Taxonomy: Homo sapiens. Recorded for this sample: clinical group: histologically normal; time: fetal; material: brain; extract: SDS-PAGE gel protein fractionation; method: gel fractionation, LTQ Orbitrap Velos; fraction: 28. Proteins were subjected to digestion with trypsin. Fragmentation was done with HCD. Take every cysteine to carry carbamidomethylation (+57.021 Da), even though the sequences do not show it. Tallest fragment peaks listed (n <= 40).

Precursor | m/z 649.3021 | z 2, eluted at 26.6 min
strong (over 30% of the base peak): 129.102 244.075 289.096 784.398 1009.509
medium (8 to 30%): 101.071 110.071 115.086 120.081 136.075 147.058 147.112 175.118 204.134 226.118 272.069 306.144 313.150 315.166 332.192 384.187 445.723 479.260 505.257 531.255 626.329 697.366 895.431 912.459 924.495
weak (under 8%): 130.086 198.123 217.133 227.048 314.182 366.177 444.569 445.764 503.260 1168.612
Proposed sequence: [+43.0058]-MNPQSAFFQGK
Conf.: 99%
PTMs: carbamylation on the N-terminus | Calculated monoisotopic mass: 1296.5921 Da | Precursor mass error: -1.9 ppm | Share of listed intensity explained: 64% | Bond coverage: 9 of 10 | Protein match: Sterol carrier protein 2 (SCP2, P22307) | Protein positions: 512-522 | Measured neutral mass: 1296.590 Da | Residues whose order the peaks leave open: M1-N2
Assigned peaks:
  289.10 b2
  784.40 y7
  129.10 y1-H2O
  1009.51 y9
  120.08 imm. F
  226.12 int. PQ
  204.13 y2
  479.26 y4
  626.33 y5
  147.06 a1
  272.07 b2-NH3
  332.19 y3
  313.15 int. PQS
  315.17 y3-NH3
  147.11 y1
  895.43 y8-NH3
  306.14 int. SAF
  384.19 y7-NH3++
  912.46 y8
  531.26 int. PQSAF
  101.07 imm. Q
  505.26 y9++
  697.37 y6
  130.09 y1-NH3
  198.12 int. PQ-CO
  314.18 y3-H2O